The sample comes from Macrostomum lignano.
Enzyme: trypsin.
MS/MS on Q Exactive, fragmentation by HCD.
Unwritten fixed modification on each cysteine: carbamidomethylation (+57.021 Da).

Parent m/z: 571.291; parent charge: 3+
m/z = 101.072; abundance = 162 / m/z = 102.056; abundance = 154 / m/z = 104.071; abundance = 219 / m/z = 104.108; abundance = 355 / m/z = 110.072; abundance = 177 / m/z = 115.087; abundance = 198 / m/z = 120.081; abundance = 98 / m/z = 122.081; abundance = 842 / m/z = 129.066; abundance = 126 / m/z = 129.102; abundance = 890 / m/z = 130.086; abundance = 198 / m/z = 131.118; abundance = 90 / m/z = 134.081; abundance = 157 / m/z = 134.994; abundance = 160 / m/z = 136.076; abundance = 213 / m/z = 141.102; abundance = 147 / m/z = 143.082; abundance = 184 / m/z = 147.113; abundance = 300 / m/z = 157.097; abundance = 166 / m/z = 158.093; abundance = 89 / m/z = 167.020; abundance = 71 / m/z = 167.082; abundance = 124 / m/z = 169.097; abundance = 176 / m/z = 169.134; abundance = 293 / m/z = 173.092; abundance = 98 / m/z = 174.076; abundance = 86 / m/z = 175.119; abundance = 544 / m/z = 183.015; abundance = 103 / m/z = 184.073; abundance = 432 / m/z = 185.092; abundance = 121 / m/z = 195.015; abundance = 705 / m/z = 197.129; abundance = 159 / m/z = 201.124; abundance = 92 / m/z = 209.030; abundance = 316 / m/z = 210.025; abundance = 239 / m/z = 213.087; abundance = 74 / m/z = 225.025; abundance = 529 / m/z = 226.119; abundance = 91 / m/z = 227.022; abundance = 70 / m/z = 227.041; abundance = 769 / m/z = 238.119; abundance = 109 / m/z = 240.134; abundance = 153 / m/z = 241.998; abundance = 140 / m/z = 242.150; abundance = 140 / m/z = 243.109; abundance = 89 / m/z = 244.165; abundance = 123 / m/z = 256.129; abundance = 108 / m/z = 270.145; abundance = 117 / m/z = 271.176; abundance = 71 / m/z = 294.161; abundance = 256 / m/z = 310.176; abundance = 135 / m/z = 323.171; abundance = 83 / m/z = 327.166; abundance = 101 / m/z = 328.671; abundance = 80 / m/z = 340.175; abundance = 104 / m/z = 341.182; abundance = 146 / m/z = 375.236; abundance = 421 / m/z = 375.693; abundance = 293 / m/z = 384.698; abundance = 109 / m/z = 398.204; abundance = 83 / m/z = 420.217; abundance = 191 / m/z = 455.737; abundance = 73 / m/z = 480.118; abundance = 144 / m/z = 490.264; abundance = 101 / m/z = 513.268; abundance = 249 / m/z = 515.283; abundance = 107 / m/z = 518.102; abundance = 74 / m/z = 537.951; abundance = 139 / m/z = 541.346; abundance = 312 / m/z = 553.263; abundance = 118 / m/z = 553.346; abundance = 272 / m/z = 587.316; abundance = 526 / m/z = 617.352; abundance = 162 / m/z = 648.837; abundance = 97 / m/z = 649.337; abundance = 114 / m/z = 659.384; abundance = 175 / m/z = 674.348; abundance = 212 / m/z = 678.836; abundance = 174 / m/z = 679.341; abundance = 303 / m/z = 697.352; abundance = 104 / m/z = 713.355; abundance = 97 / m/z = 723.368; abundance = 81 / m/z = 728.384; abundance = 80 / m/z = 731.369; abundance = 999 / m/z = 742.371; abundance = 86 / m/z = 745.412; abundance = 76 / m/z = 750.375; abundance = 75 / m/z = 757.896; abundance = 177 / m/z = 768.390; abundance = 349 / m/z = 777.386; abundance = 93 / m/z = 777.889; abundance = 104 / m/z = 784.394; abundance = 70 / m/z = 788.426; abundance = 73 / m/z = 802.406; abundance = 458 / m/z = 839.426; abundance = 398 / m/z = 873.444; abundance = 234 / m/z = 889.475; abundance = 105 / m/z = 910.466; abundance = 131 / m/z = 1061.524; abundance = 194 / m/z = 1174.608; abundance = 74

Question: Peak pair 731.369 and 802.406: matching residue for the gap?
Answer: Taking the difference yields 71.037, in agreement with alanine (A), residue mass 71.037.

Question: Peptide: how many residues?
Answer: 18 residues.

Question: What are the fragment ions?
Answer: y(1) at 175.119, y(3) at 375.236, y(4) at 490.264, y(5) at 587.316, y(5)^2 at 294.161, y(6) at 674.348, y(7) at 731.369, y(8) at 802.406, y(9) at 873.444, y(15)^2 at 679.341, b(5) at 513.268, b(7) at 697.352, b(8) at 768.390, b(8)^2 at 384.698, b(9) at 839.426, b(9)^2 at 420.217, b(10) at 910.466, b(10)^2 at 455.737, y(1)-NH3 at 158.093, y(2)-NH3 at 271.176, y(6)-H2O^2 at 328.671, y(7)-H2O at 713.355, y(8)-H2O at 784.394, b(2)-H2O at 240.134, b(3)-H2O^2 at 169.097, b(7)-H2O^2 at 340.175, b(8)-H2O at 750.375, b(8)-H2O^2 at 375.693, internal PSA-H2O at 238.119, internal PSA at 256.129, internal APSA at 327.166, internal PSAAA at 398.204, imm E at 102.056

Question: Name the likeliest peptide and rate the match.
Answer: {"KEPSAPSAAAAGSPDSLR": "secure, 99%"}

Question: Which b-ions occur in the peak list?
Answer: b5, b7, b8, b9 and b10.

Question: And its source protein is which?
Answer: MSP domain-containing protein (A0A1I8J0K3), residues 179 to 196 (other genes whose proteins hold it: 3).

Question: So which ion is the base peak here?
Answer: The peak at m/z 731.369 belongs to y(7), i.e. the last 7 residues (GSPDSLR), charge 1+.